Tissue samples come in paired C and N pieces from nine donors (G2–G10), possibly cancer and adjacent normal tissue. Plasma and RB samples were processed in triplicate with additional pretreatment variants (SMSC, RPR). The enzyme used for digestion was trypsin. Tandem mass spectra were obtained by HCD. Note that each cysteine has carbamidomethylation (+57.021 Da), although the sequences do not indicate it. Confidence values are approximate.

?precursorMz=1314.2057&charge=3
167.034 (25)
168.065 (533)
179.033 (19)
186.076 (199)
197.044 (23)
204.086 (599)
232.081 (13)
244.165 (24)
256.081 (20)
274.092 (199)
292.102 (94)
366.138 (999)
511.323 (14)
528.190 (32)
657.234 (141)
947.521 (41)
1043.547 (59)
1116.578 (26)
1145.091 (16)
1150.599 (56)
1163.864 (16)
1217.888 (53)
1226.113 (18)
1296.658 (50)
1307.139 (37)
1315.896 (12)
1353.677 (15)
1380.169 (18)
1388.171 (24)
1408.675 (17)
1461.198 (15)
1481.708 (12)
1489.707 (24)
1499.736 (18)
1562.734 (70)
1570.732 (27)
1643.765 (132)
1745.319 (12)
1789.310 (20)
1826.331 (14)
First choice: no confident match
Precursor neutral mass: 3939.595 Da